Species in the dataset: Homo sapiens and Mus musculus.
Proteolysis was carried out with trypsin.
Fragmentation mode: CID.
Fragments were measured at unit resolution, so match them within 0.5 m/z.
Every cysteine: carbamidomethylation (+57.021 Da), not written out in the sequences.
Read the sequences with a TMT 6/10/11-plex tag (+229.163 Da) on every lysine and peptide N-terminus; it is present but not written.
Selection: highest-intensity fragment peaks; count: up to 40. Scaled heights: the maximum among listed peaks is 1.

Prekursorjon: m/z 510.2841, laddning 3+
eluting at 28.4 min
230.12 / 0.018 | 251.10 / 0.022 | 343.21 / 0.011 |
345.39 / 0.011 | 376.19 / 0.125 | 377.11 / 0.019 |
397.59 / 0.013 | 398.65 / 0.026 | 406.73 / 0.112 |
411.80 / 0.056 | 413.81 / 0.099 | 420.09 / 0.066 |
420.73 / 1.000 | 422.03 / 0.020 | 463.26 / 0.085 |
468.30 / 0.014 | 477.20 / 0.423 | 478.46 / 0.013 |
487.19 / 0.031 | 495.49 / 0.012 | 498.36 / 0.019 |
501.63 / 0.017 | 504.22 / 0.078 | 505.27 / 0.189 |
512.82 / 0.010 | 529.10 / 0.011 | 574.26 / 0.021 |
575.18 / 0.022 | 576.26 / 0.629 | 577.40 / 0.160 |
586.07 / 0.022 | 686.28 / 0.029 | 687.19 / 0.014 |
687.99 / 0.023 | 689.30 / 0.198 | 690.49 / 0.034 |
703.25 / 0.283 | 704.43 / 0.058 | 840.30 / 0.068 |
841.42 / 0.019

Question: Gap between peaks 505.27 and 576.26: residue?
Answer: Observed difference: 70.99. Matching residue: alanine (A). Residue mass: 71.04.

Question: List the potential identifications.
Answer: ENTEHLAEK (prob. 99%)

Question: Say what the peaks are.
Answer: 420.73 is b5++, 576.26 is y3, 477.20 is b6++, 703.25 is b4, 689.30 is y4, 505.27 is y2, 376.19 is y1, 413.81 is y5++, 840.30 is b5, 704.43 is b4 M+1, 411.80 is b5-H2O++, 690.49 is y4 M+1, 487.19 is y2-H2O, 686.28 is b4-NH3, 574.26 is b3, 841.42 is b5 M+1, 377.11 is y1 M+1, 687.19 is b4-NH3 M+1